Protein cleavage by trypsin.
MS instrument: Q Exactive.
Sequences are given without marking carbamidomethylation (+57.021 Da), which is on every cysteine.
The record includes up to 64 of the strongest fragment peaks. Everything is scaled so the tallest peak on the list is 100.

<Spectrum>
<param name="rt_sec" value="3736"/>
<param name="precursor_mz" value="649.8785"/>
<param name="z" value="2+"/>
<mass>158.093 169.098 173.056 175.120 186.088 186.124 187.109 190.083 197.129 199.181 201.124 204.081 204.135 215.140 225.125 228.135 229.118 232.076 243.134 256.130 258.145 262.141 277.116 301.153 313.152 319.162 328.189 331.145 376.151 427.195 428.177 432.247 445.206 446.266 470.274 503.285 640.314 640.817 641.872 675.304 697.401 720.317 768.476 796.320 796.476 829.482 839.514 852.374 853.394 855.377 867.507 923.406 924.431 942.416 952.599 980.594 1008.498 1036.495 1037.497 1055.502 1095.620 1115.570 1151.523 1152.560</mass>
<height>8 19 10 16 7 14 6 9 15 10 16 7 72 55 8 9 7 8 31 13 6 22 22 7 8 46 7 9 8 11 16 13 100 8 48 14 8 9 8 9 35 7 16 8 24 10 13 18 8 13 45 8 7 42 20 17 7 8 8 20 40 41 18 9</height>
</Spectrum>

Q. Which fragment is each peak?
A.
204.135 → y2 +GK
319.162 → y3 +D
432.247 → y4 +I
503.285 → y5 +A
829.482 → y9
470.274 → b4
697.401 → b7 +GLG
796.476 → b8 +V
867.507 → b9 +A
980.594 → b10 +I
1095.620 → b11 +D
186.124 → y2-H2O
187.109 → y2-NH3
301.153 → y3-H2O
768.476 → a8
839.514 → a9
952.599 → a10
228.135 → GLG internal

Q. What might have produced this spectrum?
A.
* RVVDGLGVAIDGK (prob. 99%)

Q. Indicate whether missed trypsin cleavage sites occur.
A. 1 left uncut: after R1.

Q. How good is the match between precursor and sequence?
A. Error in ppm: +5.4 (calculated m/z 649.8750).

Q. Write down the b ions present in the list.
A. b4, b7, b8, b9, b10 and b11.

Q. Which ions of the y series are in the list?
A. y2, y3, y4, y5 and y9.